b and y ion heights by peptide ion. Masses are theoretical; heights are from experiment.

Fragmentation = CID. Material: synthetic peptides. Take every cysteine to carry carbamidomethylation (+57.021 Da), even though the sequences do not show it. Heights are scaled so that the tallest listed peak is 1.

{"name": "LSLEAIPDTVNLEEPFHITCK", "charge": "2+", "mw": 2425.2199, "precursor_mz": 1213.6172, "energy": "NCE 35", "peakList": [[408.191, 0.02, "y3"], [514.287, 0.06, "b5"], [521.275, 0.01, "y4"], [627.371, 0.05, "b6"], [658.334, 0.03, "y5"], [794.395, 0.02, "y13^2+"], [900.435, 0.24, "y15^2+"], [902.455, 0.17, "y7"], [956.977, 0.07, "y16^2+"], [992.496, 0.05, "y17^2+"], [1031.498, 0.07, "y8"], [1057.017, 0.02, "y18^2+"], [1113.559, 0.03, "y19^2+"], [1160.541, 0.07, "y9"], [1273.625, 0.05, "y10"], [1387.667, 0.13, "y11"], [1395.737, 0.01, "b13"], [1486.736, 0.04, "y12"], [1524.779, 0.02, "b14"], [1587.784, 0.10, "y13"], [1702.811, 0.02, "y14"], [1799.863, 1.00, "y15"], [1905.959, 0.02, "b17"], [1912.947, 0.03, "y16"], [1983.984, 0.01, "y17"]]}

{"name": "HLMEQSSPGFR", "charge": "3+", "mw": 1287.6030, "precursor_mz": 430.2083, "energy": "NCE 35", "peakList": [[238.634, 0.28, "y4^2+"], [282.150, 0.10, "y5^2+"], [320.150, 0.13, "b5^2+"], [325.666, 0.03, "y6^2+"], [363.666, 0.15, "b6^2+"], [379.209, 0.05, "y3"], [389.696, 0.08, "y7^2+"], [407.182, 0.15, "b7^2+"], [476.262, 1.00, "y4"], [511.233, 0.05, "b4"], [563.294, 0.13, "y5"], [639.292, 0.08, "b5"], [650.326, 0.10, "y6"], [726.324, 0.05, "b6"], [813.356, 0.08, "b7"]]}

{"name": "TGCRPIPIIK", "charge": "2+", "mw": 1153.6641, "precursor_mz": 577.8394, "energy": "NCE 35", "peakList": [[260.197, 0.27, "y2"], [343.176, 0.01, "b6^2+"], [373.281, 0.01, "y3"], [391.703, 0.27, "b7^2+"], [448.245, 0.30, "b8^2+"], [470.334, 0.46, "y4"], [475.208, 0.09, "b4"], [498.805, 0.02, "y8^2+"], [504.787, 0.13, "b9^2+"], [527.315, 0.05, "y9^2+"], [572.261, 0.01, "b5"], [680.471, 0.11, "y6"], [685.345, 0.69, "b6"], [782.398, 0.02, "b7"], [836.572, 0.01, "y7"], [895.482, 1.00, "b8"], [1008.566, 0.76, "b9"]]}

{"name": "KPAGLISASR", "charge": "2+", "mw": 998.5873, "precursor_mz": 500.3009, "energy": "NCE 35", "peakList": [[175.119, 0.03, "y1"], [226.155, 0.17, "b2"], [234.152, 0.01, "b5^2+"], [262.151, 0.08, "y2"], [297.192, 0.02, "b3"], [333.188, 0.04, "y3"], [354.214, 0.02, "b4"], [420.220, 0.24, "y4"], [436.253, 0.92, "y9^2+"], [467.298, 0.10, "b5"], [533.304, 0.33, "y5"], [580.382, 0.07, "b6"], [646.388, 0.08, "y6"], [667.414, 0.02, "b7"], [703.410, 0.52, "y7"], [738.451, 0.02, "b8"], [774.447, 0.59, "y8"], [825.483, 0.04, "b9"], [871.500, 1.00, "y9"]]}

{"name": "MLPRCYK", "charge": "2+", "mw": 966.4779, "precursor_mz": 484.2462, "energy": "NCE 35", "peakList": [[147.113, 0.01, "y1"], [245.132, 0.12, "b2"], [310.176, 0.01, "y2"], [362.184, 0.86, "y5^2+"], [418.726, 0.10, "y6^2+"], [470.207, 0.01, "y3"], [498.286, 0.01, "b4"], [626.308, 0.02, "y4"], [658.316, 0.02, "b5"], [723.361, 1.00, "y5"], [821.380, 0.10, "b6"], [836.445, 0.03, "y6"]]}

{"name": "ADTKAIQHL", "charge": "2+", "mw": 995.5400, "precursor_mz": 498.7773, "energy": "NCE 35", "peakList": [[187.071, 0.01, "b2"], [269.161, 0.11, "y2"], [288.119, 0.02, "b3"], [355.221, 0.03, "y6^2+"], [397.219, 0.12, "y3"], [405.745, 1.00, "y7^2+"], [416.214, 0.01, "b4"], [433.230, 0.29, "b8^2+"], [463.259, 0.05, "y8^2+"], [487.251, 0.03, "b5"], [510.303, 0.05, "y4"], [581.341, 0.24, "y5"], [600.335, 0.05, "b6"], [709.436, 0.04, "y6"], [728.394, 0.12, "b7"], [810.483, 0.02, "y7"], [865.453, 0.01, "b8"]]}

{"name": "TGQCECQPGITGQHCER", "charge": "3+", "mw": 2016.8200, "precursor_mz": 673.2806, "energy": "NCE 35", "peakList": [[287.135, 0.04, "b3"], [301.129, 0.01, "y4^2+"], [304.162, 0.02, "y2"], [393.669, 0.03, "y6^2+"], [444.193, 0.14, "y7^2+"], [447.166, 0.04, "b4"], [464.192, 0.05, "y3"], [500.735, 0.02, "y8^2+"], [529.246, 0.04, "y9^2+"], [576.208, 0.08, "b5"], [577.772, 0.58, "y10^2+"], [601.251, 0.07, "y4"], [641.802, 0.10, "y11^2+"], [721.817, 0.36, "y12^2+"], [729.310, 0.02, "y5"], [736.239, 0.02, "b6"], [777.825, 0.12, "b14^2+"], [786.331, 0.45, "y6"], [857.840, 0.13, "b15^2+"], [864.297, 0.09, "b7"], [866.353, 1.00, "y14^2+"], [887.379, 0.14, "y7"], [922.361, 0.05, "b16^2+"], [930.383, 0.04, "y15^2+"], [958.893, 0.02, "y16^2+"], [1000.463, 0.02, "y8"], [1018.372, 0.03, "b9"], [1057.484, 0.01, "y9"], [1131.456, 0.02, "b10"], [1154.537, 0.09, "y10"]]}

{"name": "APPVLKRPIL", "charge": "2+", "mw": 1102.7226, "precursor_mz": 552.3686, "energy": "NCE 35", "peakList": [[169.097, 0.07, "b2"], [266.150, 0.06, "b3"], [342.239, 0.06, "y3"], [365.218, 0.09, "b4"], [370.263, 0.01, "y6^2+"], [381.753, 0.01, "b7^2+"], [419.797, 0.01, "y7^2+"], [430.279, 0.01, "b8^2+"], [468.324, 0.67, "y8^2+"], [478.302, 0.23, "b5"], [486.821, 0.24, "b9^2+"], [498.340, 0.19, "y4"], [516.850, 1.00, "y9^2+"], [606.397, 0.03, "b6"], [626.435, 0.26, "y5"], [739.519, 0.19, "y6"], [762.498, 0.13, "b7"], [838.587, 0.13, "y7"], [859.551, 0.01, "b8"], [935.640, 0.78, "y8"], [972.635, 0.01, "b9"]]}

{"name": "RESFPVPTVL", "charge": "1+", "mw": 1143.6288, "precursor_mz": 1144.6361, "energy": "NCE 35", "peakList": [[373.183, 0.12, "b3"], [429.271, 0.39, "y4"], [520.251, 0.25, "b4"], [528.339, 0.02, "y5"], [617.304, 0.11, "b5"], [625.392, 0.16, "y6"], [716.373, 0.52, "b6"], [772.460, 0.11, "y7"], [813.425, 0.08, "b7"], [859.492, 0.03, "y8"], [914.473, 0.44, "b8"], [988.535, 0.04, "y9"], [1013.541, 1.00, "b9"]]}

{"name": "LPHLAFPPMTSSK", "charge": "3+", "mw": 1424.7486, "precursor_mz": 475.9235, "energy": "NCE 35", "peakList": [[325.663, 0.07, "y6^2+"], [340.200, 0.05, "b6^2+"], [374.189, 1.00, "y7^2+"], [388.726, 0.59, "b7^2+"], [422.225, 0.05, "y4"], [437.253, 0.08, "b8^2+"], [447.723, 0.18, "y8^2+"], [461.287, 0.06, "b4"], [502.773, 0.05, "b9^2+"], [532.324, 0.04, "b5"], [553.265, 0.06, "y5"], [608.313, 0.04, "y11^2+"], [650.318, 0.52, "y6"], [656.840, 0.05, "y12^2+"], [679.393, 0.41, "b6"], [747.371, 0.08, "y7"]]}

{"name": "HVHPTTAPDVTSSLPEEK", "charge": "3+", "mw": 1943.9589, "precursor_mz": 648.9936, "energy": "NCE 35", "peakList": [[237.135, 0.03, "b2"], [276.155, 0.06, "y2"], [286.651, 0.01, "b5^2+"], [308.171, 0.05, "y5^2+"], [337.174, 0.04, "b6^2+"], [372.693, 0.11, "b7^2+"], [374.194, 0.09, "b3"], [395.203, 0.03, "y7^2+"], [405.198, 0.02, "y3"], [421.219, 0.02, "b8^2+"], [445.727, 0.06, "y8^2+"], [471.246, 0.04, "b4"], [478.733, 0.52, "b9^2+"], [502.251, 0.80, "y4"], [528.267, 0.89, "b10^2+"], [552.775, 0.02, "y10^2+"], [572.294, 0.06, "b5"], [578.791, 0.84, "b11^2+"], [601.301, 1.00, "y11^2+"], [615.335, 0.26, "y5"], [622.307, 0.41, "b12^2+"], [636.820, 0.84, "y12^2+"], [665.823, 0.16, "b13^2+"], [673.342, 0.03, "b6"], [687.343, 0.01, "y13^2+"], [702.367, 0.40, "y6"], [722.365, 0.65, "b14^2+"], [737.867, 0.04, "y14^2+"], [744.379, 0.65, "b7"], [770.891, 0.04, "b15^2+"], [786.394, 0.07, "y15^2+"], [789.399, 0.70, "y7"], [835.413, 0.16, "b16^2+"], [854.923, 0.02, "y16^2+"], [890.447, 0.66, "y8"], [899.934, 0.12, "b17^2+"], [956.458, 0.10, "b9"], [989.515, 0.11, "y9"], [1055.527, 0.10, "b10"], [1104.542, 0.02, "y10"], [1156.575, 0.01, "b11"], [1201.595, 0.19, "y11"]]}

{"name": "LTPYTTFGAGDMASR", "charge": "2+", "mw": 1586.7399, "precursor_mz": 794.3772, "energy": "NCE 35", "peakList": [[464.229, 0.02, "y4"], [576.303, 0.01, "b5"], [579.255, 0.01, "y5"], [636.277, 0.08, "y6"], [677.350, 0.02, "b6"], [687.311, 1.00, "y13^2+"], [707.314, 0.04, "y7"], [737.835, 0.03, "y14^2+"], [764.336, 0.12, "y8"], [824.419, 0.03, "b7"], [881.440, 0.01, "b8"], [911.404, 0.07, "y9"], [952.477, 0.04, "b9"], [1012.452, 0.06, "y10"], [1113.499, 0.05, "y11"], [1124.526, 0.01, "b11"], [1326.604, 0.01, "b13"], [1373.615, 0.05, "y13"]]}